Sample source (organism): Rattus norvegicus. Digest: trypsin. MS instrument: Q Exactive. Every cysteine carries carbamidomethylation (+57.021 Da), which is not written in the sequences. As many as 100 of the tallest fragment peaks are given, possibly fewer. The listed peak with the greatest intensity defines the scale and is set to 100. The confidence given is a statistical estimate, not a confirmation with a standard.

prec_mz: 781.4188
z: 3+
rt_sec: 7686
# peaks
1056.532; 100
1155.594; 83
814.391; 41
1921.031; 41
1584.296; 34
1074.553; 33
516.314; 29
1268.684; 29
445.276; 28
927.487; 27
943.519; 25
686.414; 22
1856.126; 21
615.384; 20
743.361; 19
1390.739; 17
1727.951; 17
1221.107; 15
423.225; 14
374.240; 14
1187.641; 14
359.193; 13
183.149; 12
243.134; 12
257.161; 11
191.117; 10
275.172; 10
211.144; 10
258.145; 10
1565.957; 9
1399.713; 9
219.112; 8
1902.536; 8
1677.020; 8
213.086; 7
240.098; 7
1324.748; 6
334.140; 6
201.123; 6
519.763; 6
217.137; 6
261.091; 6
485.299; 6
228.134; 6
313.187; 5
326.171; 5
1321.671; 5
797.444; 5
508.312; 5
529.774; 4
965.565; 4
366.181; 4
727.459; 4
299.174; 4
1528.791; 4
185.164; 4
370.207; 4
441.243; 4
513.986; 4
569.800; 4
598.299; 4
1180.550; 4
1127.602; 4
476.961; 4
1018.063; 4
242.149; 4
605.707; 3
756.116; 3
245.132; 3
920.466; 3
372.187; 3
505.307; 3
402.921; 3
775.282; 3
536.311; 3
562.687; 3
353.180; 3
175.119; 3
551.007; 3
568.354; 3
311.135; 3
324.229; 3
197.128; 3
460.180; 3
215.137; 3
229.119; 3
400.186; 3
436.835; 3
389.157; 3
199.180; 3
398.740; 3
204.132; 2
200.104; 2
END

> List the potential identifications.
{"RELTNEALEVLMEQAVAAVQK": "firm, 99%"}

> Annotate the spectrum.
275.172 = y2 | 374.240 = y3 | 445.276 = y4 | 516.314 = y5 | 615.384 = y6 | 686.414 = y7 | 943.519 = y9 | 1074.553 = y10 | 1187.641 = y11 | 743.361 = b6 | 372.187 = b6^2 | 814.391 = b7 | 927.487 = b8 | 1056.532 = b9 | 1155.594 = b10 | 1268.684 = b11 | 1399.713 = b12 | 1528.791 = b13 | 257.161 = y2-H2O | 258.145 = y2-NH3 | 797.444 = y8-NH3 | 191.117 = b3-H2O^2 | 519.763 = b9-H2O^2 | 569.800 = b10-NH3^2 | 1127.602 = a10 | 197.128 = int(LT-H2O) | 200.104 = int(QA) | 201.123 = int(EV-CO) | 215.137 = int(LT) | 217.137 = int(LM-CO) | 228.134 = int(VQ) | 229.119 = int(EV) | 242.149 = int(AVA) | 243.134 = int(EL) | 245.132 = int(LM) | 261.091 = int(ME) | 313.187 = int(AVAA) | 370.207 = int(QAVA)

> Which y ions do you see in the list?
y2, y3, y4, y5, y6, y7, y9, y10 and y11.

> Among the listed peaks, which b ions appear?
b6, b7, b8, b9, b10, b11, b12 and b13.

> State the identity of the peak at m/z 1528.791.
mz=1528.791; ion=b13; description=the first 13 residues (RELTNEALEVLME), charge 1+